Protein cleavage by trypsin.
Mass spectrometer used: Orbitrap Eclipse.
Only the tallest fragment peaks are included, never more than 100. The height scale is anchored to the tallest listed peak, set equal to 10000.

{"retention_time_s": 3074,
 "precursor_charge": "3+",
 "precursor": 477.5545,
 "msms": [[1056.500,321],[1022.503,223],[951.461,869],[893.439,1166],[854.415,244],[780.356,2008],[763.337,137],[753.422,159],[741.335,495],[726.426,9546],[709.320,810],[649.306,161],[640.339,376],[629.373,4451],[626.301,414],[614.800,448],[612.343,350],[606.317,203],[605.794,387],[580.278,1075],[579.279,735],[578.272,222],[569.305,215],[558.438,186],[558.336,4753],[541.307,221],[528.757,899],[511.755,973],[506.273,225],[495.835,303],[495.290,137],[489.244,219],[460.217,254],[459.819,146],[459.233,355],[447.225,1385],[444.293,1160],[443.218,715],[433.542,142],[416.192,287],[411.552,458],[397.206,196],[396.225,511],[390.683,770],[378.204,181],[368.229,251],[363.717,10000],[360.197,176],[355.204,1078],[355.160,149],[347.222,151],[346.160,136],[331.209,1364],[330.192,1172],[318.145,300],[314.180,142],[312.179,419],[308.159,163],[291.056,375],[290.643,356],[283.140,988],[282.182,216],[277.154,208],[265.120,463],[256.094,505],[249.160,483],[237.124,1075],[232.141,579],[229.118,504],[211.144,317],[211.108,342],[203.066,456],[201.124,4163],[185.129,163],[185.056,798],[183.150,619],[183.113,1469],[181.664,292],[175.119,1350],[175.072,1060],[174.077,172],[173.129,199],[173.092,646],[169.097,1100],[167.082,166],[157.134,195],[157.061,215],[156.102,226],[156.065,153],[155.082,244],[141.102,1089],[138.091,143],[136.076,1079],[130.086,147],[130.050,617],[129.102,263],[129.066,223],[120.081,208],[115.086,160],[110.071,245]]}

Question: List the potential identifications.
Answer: DSATYLAEHMHR - 0.99

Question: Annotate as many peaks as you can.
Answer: 780.356 -> y6; 447.225 -> y7++; 175.119 -> y1; 893.439 -> y7; 136.076 -> imm Y; 580.278 -> y4; 175.072 -> a2; 528.757 -> y8++; 709.320 -> y5; 185.056 -> b2-H2O; 390.683 -> y6++; 579.279 -> y9++; 443.218 -> y3; 256.094 -> b3-H2O; 203.066 -> b2; 614.800 -> y10++; 312.179 -> y2; 605.794 -> y10-H2O++; 290.643 -> y4++; 1056.500 -> y8; 110.071 -> imm H; 378.204 -> int. TYL; 649.306 -> y11-H2O++; 355.160 -> y5++; 763.337 -> y6-NH3; 346.160 -> y5-H2O++
Probable co-eluting peptide: EVPANLVGR [z=2] - 229.118 -> b2; 232.141 -> y2; 331.209 -> y3; 397.206 -> b4; 444.293 -> y4; 558.336 -> y5; 629.373 -> y6; 726.426 -> y7